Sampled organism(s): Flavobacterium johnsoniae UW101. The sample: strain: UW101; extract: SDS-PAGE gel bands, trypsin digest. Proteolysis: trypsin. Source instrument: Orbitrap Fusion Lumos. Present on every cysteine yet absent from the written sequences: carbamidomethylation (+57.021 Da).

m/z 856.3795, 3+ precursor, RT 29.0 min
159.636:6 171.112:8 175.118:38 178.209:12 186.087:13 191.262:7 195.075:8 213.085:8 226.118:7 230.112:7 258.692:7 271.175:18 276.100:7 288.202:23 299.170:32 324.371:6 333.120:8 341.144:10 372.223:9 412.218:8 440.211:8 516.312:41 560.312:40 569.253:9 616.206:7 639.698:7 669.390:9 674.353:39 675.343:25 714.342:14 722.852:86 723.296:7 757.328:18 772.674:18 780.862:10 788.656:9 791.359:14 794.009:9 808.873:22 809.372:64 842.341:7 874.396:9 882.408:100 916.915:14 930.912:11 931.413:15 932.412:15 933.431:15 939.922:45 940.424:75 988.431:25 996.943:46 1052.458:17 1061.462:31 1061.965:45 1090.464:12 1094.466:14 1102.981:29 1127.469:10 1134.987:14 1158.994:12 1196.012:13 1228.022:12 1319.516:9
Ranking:
* IGQM[+15.9949]ENN[+0.9840]FGDAHFRGSDNGNTIR (confidence 0.98)
Mods: oxidation on M4 and deamidation on N7; Molecular formula: C105H159N35O39S; Explained intensity: 64%; Backbone bonds with an ion: 13 of 22; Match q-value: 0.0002; Protein match: Porin (Fjoh_1779, A5FJ03); Location: 168-190; Order not shown by the fragments: I1-G2, G9-D10, A11-R14, G15-D17, G19-T21
Explained peaks: 171.112 b2, 175.118 y1, 186.087 internal GQ, 271.175 a3, 276.100 internal QM[+15.9949], 288.202 y2, 299.170 b3, 333.120 internal GQM[+15.9949], 372.223 y3-NH3, 560.312 y5, 674.353 y6, 714.342 y13-NH3++, 722.852 y13++, 808.873 y15++, 882.408 y16++, 930.912 y17-H2O++, 931.413 y17-NH3++, 933.431 y9, 939.922 y17++, 940.424 y17++ M+1, 988.431 y18-NH3++, 996.943 y18++, 1052.458 y19-H2O++, 1061.462 y19++, 1061.965 y19++ M+1, 1102.981 y20-CH4SO++, 1134.987 y20++